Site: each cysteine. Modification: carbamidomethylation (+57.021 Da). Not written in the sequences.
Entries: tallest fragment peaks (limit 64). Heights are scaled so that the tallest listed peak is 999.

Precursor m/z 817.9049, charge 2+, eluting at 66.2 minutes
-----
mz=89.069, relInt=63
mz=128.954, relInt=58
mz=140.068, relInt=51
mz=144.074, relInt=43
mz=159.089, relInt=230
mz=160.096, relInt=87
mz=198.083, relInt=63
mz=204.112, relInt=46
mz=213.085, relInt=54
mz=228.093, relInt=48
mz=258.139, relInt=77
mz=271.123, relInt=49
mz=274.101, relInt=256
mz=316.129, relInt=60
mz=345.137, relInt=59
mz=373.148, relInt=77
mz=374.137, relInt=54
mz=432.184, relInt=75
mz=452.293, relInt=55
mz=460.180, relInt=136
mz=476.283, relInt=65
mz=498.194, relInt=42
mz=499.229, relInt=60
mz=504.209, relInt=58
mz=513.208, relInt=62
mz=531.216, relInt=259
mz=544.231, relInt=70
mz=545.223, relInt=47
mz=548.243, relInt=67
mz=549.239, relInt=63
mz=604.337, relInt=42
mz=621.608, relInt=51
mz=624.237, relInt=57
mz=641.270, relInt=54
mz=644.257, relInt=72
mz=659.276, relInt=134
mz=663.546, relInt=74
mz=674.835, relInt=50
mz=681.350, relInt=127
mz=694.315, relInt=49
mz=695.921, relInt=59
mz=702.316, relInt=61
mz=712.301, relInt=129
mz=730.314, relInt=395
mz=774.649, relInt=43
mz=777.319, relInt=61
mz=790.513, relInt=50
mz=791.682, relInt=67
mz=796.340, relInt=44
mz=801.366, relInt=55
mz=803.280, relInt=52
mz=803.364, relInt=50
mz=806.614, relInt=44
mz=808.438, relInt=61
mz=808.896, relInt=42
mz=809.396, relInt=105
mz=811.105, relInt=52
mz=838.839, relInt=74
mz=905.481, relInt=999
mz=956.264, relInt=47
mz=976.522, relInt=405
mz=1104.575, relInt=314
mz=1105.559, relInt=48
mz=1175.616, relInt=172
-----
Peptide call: SGEWAQAPGFQLSTR (prob. 0.99)
Theoretical neutral mass: 1633.7849 Da; Source protein: Protein-export membrane protein SecD (secD, I3R6A1); Location: 308-322; Organism: Haloferax mediterranei
Ions assigned: {"476.28": "y4", "604.34": "y5", "808.44": "y7", "905.48": "y8", "976.52": "y9", "1104.58": "y10", "1175.62": "y11", "681.35": "y12 2+", "274.10": "b3", "460.18": "b4", "531.22": "b5", "659.28": "b6", "730.31": "b7", "513.21": "b5-H2O", "641.27": "b6-H2O", "712.30": "b7-H2O", "432.18": "a4", "702.32": "a7", "808.90": "prec-H2O 2+", "809.40": "prec-NH3 2+", "316.13": "internal-EW", "373.15": "internal-GEW", "159.09": "immonium W"}

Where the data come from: The sample was sourced from Haloferax mediterranei ATCC 33500. Membrane pellet solubilised with Triton X-100, enriched by DEAE-Sepharose then Q-Sepharose; TCA precipitation, reduction, alkylation, trypsin in-solution digestion, C18 desalting; Agilent 1290 LC with AdvanceBio peptide mapping column, 6550 QTOF, positive ESI, Auto MS/MS top 20. Sample details: strain: R-4 (ATCC 33500); material: membrane fraction (detergent micelles); genotype: wild type; treatment: anaerobic with 50 mM nitrate (denitrifying); time: 6 days anaerobic incubation; medium: 20% salt water with 0.5% yeast extract; extract: Triton X-100 solubilised membrane proteins; method: reversed-phase peptide LC, positive ESI QTOF, Auto MS/MS. Protein digestion was performed with trypsin. Note that fragmentation was by CID.